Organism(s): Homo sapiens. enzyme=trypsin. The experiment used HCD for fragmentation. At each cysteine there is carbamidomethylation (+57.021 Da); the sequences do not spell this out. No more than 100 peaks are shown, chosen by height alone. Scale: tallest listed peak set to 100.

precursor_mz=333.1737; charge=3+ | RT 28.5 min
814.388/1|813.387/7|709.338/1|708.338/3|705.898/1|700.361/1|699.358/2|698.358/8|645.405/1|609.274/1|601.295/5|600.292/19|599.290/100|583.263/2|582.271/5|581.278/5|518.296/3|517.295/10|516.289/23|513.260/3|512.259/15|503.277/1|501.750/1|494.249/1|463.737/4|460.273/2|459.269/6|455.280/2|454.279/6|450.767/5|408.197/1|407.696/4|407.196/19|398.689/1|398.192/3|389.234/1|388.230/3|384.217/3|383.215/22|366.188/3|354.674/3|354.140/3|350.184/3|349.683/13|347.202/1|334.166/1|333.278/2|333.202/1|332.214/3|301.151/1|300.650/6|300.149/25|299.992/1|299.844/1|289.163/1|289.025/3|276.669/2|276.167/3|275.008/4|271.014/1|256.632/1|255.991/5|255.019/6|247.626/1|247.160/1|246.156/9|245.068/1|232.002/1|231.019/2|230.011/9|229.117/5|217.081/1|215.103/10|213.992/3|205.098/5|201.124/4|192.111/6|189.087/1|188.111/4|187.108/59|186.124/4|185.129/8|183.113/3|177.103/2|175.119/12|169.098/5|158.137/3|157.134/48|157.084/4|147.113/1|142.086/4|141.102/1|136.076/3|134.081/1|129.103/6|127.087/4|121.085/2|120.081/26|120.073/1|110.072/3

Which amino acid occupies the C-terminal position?
Arginine, i.e. R.

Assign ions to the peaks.
175.119 y1 +R | 246.156 y2 +A | 383.215 y3 +H | 192.111 y3++ | 512.259 y4 +E | 256.632 y4++ | 599.290 y5 +S | 300.149 y5++ | 698.358 y6 +V | 349.683 y6++ | 813.387 y7 +N(deam) | 407.196 y7++ | 463.737 y8++ +L | 185.129 b2 +AL | 366.188 y3-NH3 | 494.249 y4-H2O | 247.626 y4-H2O++ | 581.278 y5-H2O | 398.192 y7-H2O++ | 157.134 a2 | 169.098 internal VS-H2O | 187.108 internal VS | 189.087 internal SE-CO | 201.124 internal LN(deam)-CO | 215.103 internal N(deam)V | 217.081 internal SE | 229.117 internal LN(deam) | 354.140 internal SEH | 110.072 immonium H | 158.137 a2 isotope | 188.111 internal VS isotope | 247.160 y2 isotope | 300.650 y5++ isotope | 301.151 y5++ 2nd isotope | 350.184 y6++ isotope | 384.217 y3 isotope | 407.696 y7++ isotope | 408.197 y7++ 2nd isotope | 513.260 y4 isotope | 600.292 y5 isotope | 601.295 y5 2nd isotope | 699.358 y6 isotope | 700.361 y6 2nd isotope | 814.388 y7 isotope

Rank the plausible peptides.
ALN(deam)VSEHAR
Match probability: 99%

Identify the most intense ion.
The identity of the m/z 599.290 peak is y5: the last 5 residues (SEHAR), charge 1+.

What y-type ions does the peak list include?
y1, y2, y3, y4, y5, y6, y7 and y8.

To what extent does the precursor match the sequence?
The expected m/z is 333.1736, making the error +0.4 ppm.